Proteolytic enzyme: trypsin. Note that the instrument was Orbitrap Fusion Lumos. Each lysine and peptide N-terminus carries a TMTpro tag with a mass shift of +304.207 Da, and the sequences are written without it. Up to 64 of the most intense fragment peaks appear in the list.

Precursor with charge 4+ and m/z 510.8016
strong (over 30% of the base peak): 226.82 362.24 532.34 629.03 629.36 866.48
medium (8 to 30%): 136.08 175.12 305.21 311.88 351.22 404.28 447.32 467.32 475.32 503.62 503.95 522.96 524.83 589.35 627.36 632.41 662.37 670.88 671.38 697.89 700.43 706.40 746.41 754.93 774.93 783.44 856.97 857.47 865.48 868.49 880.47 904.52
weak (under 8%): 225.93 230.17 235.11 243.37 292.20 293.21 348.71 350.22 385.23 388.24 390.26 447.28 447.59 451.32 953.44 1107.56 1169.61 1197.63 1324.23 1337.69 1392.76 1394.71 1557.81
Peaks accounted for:
y1 175.12
y5++ 467.32
y5+++ 311.88
y6++ 524.83
y6+++ 350.22
y7++ 589.35
y8++ 670.88
y8+++ 447.59
y9++ 706.40
y10++ 754.93
y10+++ 503.62
y11++ 783.44
b1 362.24
b2 475.32
b3 532.34
b5 700.43
b8 1107.56
y3-NH3 385.23
y8-NH3++ 662.37
y9-NH3++ 697.89
y10-NH3++ 746.41
y11-NH3++ 774.93
a2 447.32
int AY 235.11
imm(Y) 136.08
tag ion 305.21
y10+++ iso1 503.95
y8++ iso1 671.38
Proposed peptide: GIGPAYEDKVARR (prob. 99%)
PTMs: only the fixed ones | Elemental formula: C78[13C]14H152N22[15N]4O25 | Mass error: -0.0 ppm | Precursor neutral mass: 2039.177 Da